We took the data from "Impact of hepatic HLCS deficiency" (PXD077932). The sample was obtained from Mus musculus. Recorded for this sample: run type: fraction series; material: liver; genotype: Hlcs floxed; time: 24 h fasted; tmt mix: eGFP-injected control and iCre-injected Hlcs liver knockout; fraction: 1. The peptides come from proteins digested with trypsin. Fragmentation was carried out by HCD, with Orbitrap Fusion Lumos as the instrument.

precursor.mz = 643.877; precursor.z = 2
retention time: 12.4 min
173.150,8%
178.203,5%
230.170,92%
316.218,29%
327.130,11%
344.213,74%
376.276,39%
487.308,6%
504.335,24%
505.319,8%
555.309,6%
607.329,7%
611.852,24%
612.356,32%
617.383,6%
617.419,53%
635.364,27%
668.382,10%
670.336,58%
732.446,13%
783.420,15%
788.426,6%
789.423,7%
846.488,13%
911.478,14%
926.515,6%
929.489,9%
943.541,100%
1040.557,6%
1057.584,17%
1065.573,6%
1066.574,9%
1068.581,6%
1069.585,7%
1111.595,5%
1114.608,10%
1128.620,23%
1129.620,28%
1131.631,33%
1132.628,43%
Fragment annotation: {"376.276": "y1", "504.335": "y2", "617.419": "y3", "732.446": "y4", "846.488": "y5", "943.541": "y6", "344.213": "b1", "555.309": "b3", "670.336": "b4", "783.420": "b5", "911.478": "b6", "487.308": "y2-NH3", "926.515": "y6-NH3", "316.218": "a1", "635.364": "parent-NH3++", "327.130": "int. PND", "230.170": "intact tag"}
Peptide call: [TMT6plex]-NPNDLQK[TMT6plex]
Probability: 99%
Elemental formula: C50[13C]8H97N13[15N]2O17 | Explained intensity: 65% | Cleavages seen: 6 of 6